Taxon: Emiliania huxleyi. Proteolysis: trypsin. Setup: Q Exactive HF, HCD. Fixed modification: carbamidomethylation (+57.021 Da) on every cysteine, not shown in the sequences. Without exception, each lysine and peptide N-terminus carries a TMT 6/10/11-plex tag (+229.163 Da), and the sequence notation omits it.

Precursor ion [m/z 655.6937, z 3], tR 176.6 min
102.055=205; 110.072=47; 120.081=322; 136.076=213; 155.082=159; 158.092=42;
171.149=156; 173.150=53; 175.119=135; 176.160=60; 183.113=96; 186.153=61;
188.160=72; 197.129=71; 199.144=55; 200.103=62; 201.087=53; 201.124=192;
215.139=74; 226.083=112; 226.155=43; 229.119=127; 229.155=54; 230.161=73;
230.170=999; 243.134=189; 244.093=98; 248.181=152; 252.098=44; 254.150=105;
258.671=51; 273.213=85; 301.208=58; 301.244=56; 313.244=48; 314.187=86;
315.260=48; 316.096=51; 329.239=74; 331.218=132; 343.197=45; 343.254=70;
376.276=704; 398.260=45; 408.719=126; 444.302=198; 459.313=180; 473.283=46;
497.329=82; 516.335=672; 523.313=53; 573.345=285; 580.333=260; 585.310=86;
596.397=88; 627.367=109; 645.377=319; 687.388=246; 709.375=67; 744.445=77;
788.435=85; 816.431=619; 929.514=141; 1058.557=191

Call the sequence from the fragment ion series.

The precursor, m/z 655.6937 with charge state 3+, has neutral mass 1964.059 Da.

y ladder as read from the C-terminus, with water plus a proton (19.018) as the base:
y1 376.276: +357.258 = K(+229.16)
y2 523.313: +147.037 = M(+15.99)
y3 580.333: +57.020 = G
y4 709.375: +129.042 = E
What remains between the final y ion and the whole peptide (MH+)? 1255.69 = residues not identified by this step

Start at 1.007 (a proton) and follow the b series from the N-terminus:
b1 331.218: +330.211 = T with the terminal +229.16
b2 444.302: +113.084 = L/I
b3 573.345: +129.043 = E
b4 687.388: +114.043 = N
b5 816.431: +129.043 = E
b6 929.514: +113.083 = L/I
b7 1058.557: +129.043 = E

Given the precursor mass, the b ion at 1058.557 and the y ion at 709.375 break bonds that are 198.14 apart: a mass that would fit V + V

So far the sequence reads TLENELE<198.14>EGM[Oxidation]K, with masses in place of the unread parts. L stands for leucine or isoleucine, which have the same mass.

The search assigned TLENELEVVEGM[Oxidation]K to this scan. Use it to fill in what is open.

198.14: VV, 198.137 by calculation
The peptide's calculated mass is 1964.054 Da.

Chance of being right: 99%
What each peak is: 230.170 [whole tag], 376.276 [y1], 516.335 [y3-CH4SO], 816.431 [b5], 645.377 [y4-CH4SO], 573.345 [b3], 580.333 [y3], 687.388 [b4], 102.055 [imm. E], 444.302 [b2], 1058.557 [b7], 459.313 [y2-CH4SO], 929.514 [b6], 331.218 [b1], 788.435 [a5], 744.445 [y5-CH4SO], 709.375 [y4], 523.313 [y2]